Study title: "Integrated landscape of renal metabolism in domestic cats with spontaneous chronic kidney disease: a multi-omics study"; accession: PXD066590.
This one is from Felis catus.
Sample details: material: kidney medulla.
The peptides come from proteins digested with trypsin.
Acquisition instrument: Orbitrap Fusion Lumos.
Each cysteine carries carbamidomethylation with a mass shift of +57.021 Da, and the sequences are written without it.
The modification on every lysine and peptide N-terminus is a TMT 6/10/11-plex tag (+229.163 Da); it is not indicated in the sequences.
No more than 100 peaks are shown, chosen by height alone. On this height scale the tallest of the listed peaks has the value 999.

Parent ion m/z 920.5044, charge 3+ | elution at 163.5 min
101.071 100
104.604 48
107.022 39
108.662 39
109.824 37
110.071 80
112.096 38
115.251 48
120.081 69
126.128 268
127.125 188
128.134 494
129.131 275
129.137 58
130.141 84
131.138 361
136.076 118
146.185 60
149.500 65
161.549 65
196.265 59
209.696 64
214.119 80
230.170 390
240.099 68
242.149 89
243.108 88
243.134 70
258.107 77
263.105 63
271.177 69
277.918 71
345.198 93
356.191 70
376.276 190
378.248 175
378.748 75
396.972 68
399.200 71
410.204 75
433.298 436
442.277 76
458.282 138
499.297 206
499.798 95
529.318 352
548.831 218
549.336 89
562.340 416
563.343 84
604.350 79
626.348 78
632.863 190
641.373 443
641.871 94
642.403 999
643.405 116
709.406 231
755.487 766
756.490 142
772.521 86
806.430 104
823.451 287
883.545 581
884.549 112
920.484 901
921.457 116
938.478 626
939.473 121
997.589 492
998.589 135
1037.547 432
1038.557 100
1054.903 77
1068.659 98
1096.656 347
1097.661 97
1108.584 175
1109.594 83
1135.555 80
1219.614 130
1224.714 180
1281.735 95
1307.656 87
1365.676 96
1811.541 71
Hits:
* VEAILQNVQGLEQAVDNFEGK (0.99)
Mods: only the fixed ones; Formula: C116[13C]8H201N29[15N]2O39; Error: +0.2 ppm; Protein's organism: Felis catus; Observed mass: 2758.491 Da
Fragment matches: 642.403 (b4), 755.487 (b5), 938.478 (y6), 883.545 (b6), 128.134 (tag reporter), 997.589 (b7), 433.298 (y2), 1037.547 (y7), 562.340 (y3), 230.170 (intact tag), 131.138 (tag reporter), 529.318 (b3), 1096.656 (b8), 823.451 (y5), 129.131 (tag reporter), 126.128 (tag reporter), 709.406 (y4), 376.276 (y1), 127.125 (tag reporter), 1224.714 (b9), 1108.584 (y8), 756.490 (b5 13C), 458.282 (b2), 998.589 (b7 13C), 1219.614 (y9-NH3), 939.473 (y6 13C), 643.405 (b4 13C), 884.549 (b6 13C), 806.430 (y5-NH3), 1038.557 (y7 13C), 101.071 (imm Q), 1068.659 (a8), 1097.661 (b8 13C), 1365.676 (y10), 1281.735 (b10), 242.149 (internal LQ), 243.108 (internal QN), 130.141 (tag reporter), 563.343 (y3 13C), 1109.594 (y8 13C), 214.119 (internal NV), 258.107 (internal EQ), 399.200 (internal NVQG), 243.134 (internal LE), 356.191 (internal LQN), 120.081 (imm F), 240.099 (internal EQ-H2O), 129.137 (tag reporter)